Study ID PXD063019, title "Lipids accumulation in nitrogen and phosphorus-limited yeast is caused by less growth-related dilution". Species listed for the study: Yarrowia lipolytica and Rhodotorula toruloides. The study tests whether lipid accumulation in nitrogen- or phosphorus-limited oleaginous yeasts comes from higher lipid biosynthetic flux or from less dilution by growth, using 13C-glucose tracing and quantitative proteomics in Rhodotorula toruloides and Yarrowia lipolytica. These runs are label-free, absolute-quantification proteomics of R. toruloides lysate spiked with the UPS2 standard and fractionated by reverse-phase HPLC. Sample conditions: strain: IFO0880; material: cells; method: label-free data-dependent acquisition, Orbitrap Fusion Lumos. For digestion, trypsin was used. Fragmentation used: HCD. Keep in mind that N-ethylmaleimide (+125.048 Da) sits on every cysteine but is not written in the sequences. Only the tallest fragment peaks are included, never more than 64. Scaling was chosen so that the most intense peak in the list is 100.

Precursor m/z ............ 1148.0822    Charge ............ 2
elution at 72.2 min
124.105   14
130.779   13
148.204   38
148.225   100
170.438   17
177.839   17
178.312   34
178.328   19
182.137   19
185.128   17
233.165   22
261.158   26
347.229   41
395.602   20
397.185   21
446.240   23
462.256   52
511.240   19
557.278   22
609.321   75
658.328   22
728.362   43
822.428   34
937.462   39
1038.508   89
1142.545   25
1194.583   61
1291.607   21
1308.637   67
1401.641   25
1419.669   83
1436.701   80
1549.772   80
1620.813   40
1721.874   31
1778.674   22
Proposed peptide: FLANQTAIQNGVTDNVFN[Deamidated]SIK
ID confidence: very high
Not ruled out: none
Mods: deamidation on N18; Monoisotopic mass: 2294.1543 Da; Mass error: -1.9 ppm
Peak identities: y3 347.229 | y4 462.256 | y5 609.321 | y7 822.428 | y8 937.462 | y9 1038.508 | y11 1194.583 | y12 1308.637 | y13 1436.701 | y14 1549.772 | y15 1620.813 | y16 1721.874 | b2 261.158 | b4 446.240 | y12-NH3 1291.607 | y13-NH3 1419.669 | b5-NH3 557.278 | b6-NH3 658.328 | b7-H2O 728.362 | a2 233.165 | internal LA 185.128